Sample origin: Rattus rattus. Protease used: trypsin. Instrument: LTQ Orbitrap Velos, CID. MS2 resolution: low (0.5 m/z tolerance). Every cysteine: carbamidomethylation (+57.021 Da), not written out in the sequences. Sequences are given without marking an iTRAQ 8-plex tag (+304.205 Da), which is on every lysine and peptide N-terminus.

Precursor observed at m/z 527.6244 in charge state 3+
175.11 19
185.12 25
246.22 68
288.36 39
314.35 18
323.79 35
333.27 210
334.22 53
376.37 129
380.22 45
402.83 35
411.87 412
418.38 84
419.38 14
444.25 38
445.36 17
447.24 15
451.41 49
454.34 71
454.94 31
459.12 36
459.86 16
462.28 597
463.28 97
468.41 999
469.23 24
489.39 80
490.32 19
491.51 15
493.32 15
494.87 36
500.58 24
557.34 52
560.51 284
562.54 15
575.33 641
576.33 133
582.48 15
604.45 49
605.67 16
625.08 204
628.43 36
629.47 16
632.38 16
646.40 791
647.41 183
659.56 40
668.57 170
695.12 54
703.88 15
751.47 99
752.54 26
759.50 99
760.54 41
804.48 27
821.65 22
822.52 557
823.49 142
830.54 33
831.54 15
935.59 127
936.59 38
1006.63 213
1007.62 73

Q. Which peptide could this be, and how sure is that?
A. LADM[Oxidation]ALALESAR (99%)

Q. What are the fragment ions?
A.
246.22: y2
333.27: y3
462.28: y4
575.33: y5
288.36: y5 2+
646.40: y6
323.79: y6 2+
759.50: y7
380.22: y7 2+
830.54: y8
418.38: b1
604.45: b3
751.47: b4
376.37: b4 2+
822.52: b5
411.87: b5 2+
935.59: b6
468.41: b6 2+
1006.63: b7
560.51: b8 2+
625.08: b9 2+
668.57: b10 2+
444.25: y4-H2O
557.34: y5-H2O
628.43: y6-H2O
804.48: b5-H2O
494.87: b7-H2O 2+
659.56: b10-H2O 2+
695.12: b11-H2O 2+
489.39: b2 or y9 2+
419.38: b1 13C
463.28: y4 13C
576.33: y5 13C
629.47: y6-H2O 13C
647.41: y6 13C
752.54: b4 13C
760.54: y7 13C
823.49: b5 13C
831.54: y8 13C
936.59: b6 13C
1007.62: b7 13C

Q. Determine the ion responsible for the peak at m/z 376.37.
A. The peak at m/z 376.37 belongs to b4 2+, i.e. the first 4 residues (LADM), charge 2+.

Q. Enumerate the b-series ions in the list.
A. b1, b3, b4, b5, b6, b7, b8, b9 and b10.

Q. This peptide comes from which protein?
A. Short-chain specific acyl-CoA dehydrogenase, mitochondrial (Acads, P15651, Rattus norvegicus), residues 314 to 325.

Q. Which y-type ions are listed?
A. y2, y3, y4, y5, y6, y7 and y8.